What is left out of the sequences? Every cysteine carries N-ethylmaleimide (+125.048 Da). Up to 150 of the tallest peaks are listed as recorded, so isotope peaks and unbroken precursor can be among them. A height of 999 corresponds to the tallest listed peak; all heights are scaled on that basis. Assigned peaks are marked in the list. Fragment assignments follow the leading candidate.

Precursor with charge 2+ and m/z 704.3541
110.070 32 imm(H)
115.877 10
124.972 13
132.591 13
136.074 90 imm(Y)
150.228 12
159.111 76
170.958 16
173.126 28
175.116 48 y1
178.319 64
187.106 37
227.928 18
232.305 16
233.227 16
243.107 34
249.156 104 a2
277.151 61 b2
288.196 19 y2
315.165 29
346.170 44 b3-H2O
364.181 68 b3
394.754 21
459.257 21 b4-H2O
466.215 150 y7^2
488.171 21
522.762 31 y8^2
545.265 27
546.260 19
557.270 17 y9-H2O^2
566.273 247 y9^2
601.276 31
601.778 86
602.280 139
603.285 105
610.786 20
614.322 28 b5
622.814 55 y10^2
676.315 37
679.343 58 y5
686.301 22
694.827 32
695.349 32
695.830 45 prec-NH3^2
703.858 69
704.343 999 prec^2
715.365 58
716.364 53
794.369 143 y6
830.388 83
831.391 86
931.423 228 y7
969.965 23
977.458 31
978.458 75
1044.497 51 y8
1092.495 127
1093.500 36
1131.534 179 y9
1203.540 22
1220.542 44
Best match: YLSLHDNNYLR
How sure: firm
Could also be: none in contention
Mods: none; Formula: C63H94N18O19; Calculated mass: 1406.6943 Da; Precursor error: -0.4 ppm; Share of listed intensity explained: 62%; Bonds covered: 8 of 10; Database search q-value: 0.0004; Order taken from the database: N7-Y9
Probable second peptide in the scan: SVQNFDIGGPSER, charge 2, m/z 703.34; its peaks: b2 187.106, b3 315.165, y6 602.280, y7 715.365, y8 830.388, y9 977.458

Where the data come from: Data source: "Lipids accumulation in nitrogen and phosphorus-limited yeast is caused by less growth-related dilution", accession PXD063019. Organisms in this study: Yarrowia lipolytica and Rhodotorula toruloides. Enzyme: trypsin. Fragmentation was done with HCD.